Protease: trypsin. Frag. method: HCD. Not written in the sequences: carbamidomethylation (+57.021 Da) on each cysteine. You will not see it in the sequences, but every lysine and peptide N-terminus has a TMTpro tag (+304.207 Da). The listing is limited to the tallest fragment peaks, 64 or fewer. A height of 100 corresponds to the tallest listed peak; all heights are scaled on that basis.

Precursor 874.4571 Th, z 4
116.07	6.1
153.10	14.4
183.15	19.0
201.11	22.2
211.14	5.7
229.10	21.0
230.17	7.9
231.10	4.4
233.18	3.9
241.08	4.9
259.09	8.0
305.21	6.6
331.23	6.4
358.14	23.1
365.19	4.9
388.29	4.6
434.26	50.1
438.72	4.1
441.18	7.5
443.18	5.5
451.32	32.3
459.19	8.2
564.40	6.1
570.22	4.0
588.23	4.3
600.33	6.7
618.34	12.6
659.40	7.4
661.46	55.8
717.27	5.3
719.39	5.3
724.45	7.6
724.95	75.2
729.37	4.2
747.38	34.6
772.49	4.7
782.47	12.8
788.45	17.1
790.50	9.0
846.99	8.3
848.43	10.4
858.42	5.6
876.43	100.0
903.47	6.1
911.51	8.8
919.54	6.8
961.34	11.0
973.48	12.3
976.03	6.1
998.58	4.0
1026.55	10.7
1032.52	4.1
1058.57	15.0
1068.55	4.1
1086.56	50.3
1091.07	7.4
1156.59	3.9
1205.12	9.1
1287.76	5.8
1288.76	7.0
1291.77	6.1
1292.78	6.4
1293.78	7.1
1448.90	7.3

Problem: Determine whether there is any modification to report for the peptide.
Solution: No, none.

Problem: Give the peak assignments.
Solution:
ion	m/z
b5+	876.43
y7++	724.95
y3+	661.46
b7+	1086.56
b1+	434.26
b4+	747.38
y1+	451.32
internal PME	358.14
internal PM-CO	201.11
internal PM	229.10
internal PL-CO	183.15
internal PKEE	788.45
a7+	1058.57
y8++	782.47
b3+	618.34
b6+	973.48
y12++	1026.55
a5+	848.43
y15++	1205.12
y4+	790.50
y10++	911.51
y9++	846.99
internal PMET	459.19
internal EE	259.09
internal PKE	659.40
y13++	1091.07
y7+	1448.90
y5+	919.54
b3-H2O+	600.33
whole tag	305.21
y3++	331.23
y11++	976.03
y2+	564.40
internal PL	211.14
b5-H2O+	858.42
internal PSEE	443.18
a4+	719.39
internal PMETEE	717.27
internal EE-H2O	241.08
y4-H2O+	772.49
internal ET	231.10
internal PMETE	588.23
b4-H2O+	729.37
b7-H2O+	1068.55
internal PKEEPI	998.58
y14++	1156.59

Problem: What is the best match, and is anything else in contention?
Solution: EPSEEPLPMETEEEDPKEEPIK - 0.99

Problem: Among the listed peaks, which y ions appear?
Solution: y1, y2, y3, y4, y5, y7, y8, y9, y10, y11, y12, y13, y14 and y15.